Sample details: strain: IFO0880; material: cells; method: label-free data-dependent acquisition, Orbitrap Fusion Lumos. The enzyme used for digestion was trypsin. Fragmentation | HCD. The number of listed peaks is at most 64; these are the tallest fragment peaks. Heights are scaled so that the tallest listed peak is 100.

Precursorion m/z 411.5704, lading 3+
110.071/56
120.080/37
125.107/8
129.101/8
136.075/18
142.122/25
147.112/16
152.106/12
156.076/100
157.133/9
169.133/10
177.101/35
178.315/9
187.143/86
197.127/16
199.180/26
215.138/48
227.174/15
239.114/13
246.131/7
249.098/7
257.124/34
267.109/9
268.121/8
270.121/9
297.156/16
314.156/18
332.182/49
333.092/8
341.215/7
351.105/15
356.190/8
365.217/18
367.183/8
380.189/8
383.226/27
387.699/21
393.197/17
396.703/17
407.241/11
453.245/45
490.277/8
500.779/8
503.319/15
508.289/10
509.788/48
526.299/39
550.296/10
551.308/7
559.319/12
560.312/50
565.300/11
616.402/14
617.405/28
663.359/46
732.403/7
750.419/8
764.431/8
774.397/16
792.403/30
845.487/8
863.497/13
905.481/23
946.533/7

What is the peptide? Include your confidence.
LTLLEHGLVTH
Confidence: 0.99
Competing matches: n/a

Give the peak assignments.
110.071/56 H immonium
120.080/37 none
125.107/8 none
129.101/8 none
136.075/18 none
142.122/25 none
147.112/16 none
152.106/12 none
156.076/100 y1
157.133/9 none
169.133/10 none
177.101/35 none
178.315/9 none
187.143/86 a2
197.127/16 b2-H2O
199.180/26 internal-LL-CO
215.138/48 b2
227.174/15 internal-LL
239.114/13 y2-H2O
246.131/7 none
249.098/7 internal-EH-H2O
257.124/34 y2
267.109/9 internal-EH
268.121/8 none
270.121/9 none
297.156/16 none
314.156/18 none
332.182/49 y6^2+
333.092/8 none
341.215/7 none
351.105/15 none
356.190/8 y3
365.217/18 none
367.183/8 none
380.189/8 none
383.226/27 none
387.699/21 y7-H2O^2+
393.197/17 none
396.703/17 y7^2+
407.241/11 internal-HGLV
453.245/45 y8^2+
490.277/8 none
500.779/8 y9-H2O^2+
503.319/15 none
508.289/10 y5-H2O
509.788/48 y9^2+
526.299/39 y5
550.296/10 none
551.308/7 y10-H2O^2+
559.319/12 none
560.312/50 y10^2+
565.300/11 none
616.402/14 none
617.405/28 none
663.359/46 y6
732.403/7 none
750.419/8 none
764.431/8 b7
774.397/16 y7-H2O
792.403/30 y7
845.487/8 none
863.497/13 none
905.481/23 y8
946.533/7 none

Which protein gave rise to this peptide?
DNA-directed RNA polymerase subunit (RHTO0S_03e08702g, A0A061AMJ1, Rhodotorula toruloides), residues 123 to 133 (other genes whose proteins hold it: 3).

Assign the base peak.
The ion at m/z 156.076 is y1, corresponding to the last residue (H), charge 1+.

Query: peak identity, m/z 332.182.
m/z 332.182 is y6^2+: the last 6 residues (HGLVTH), charge 2+.

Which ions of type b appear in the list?
b2 and b7.